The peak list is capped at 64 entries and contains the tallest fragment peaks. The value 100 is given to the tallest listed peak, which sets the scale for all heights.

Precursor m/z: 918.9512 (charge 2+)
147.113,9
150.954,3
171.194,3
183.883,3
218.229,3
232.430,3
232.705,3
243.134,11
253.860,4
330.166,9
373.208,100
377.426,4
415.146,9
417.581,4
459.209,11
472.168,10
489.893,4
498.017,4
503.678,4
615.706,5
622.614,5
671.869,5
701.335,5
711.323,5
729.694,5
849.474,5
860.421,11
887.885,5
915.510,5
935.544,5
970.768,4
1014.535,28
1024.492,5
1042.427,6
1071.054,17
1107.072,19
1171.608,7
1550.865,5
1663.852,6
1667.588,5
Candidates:
  TDIELEIYGMEGIPEK, probability 90%
Modified residues: none | Formula: C81H129N17O29S | Calculated mass: 1835.8863 Da | Precursor error: +0.9 ppm | Explained intensity: 40% | Bond coverage: 6 of 15 | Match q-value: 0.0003 | Neutral mass: 1835.888 Da | Stretches of unproven order: T1-I3, L5-E6, I7-Y8, G9-I13, P14-E15
Fragment annotation:
147.113 → y1
330.166 → b3
373.208 → y3
459.209 → b4
701.335 → b6
860.421 → y8

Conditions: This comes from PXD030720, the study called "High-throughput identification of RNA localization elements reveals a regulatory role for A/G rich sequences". organism=Mus musculus. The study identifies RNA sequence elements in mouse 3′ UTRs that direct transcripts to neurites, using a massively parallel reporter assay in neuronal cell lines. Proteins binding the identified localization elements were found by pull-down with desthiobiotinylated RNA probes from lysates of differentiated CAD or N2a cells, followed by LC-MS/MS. Conditions of this sample: material: RNA pull-down eluate from differentiated neuronal cell lysate; extract: desthiobiotinylated RNA affinity purification. Proteins were cut into peptides with trypsin. The mass spectrometer used for acquisition was Q Exactive HF. Charge deconvolution was applied to those fragments whose charge was readable.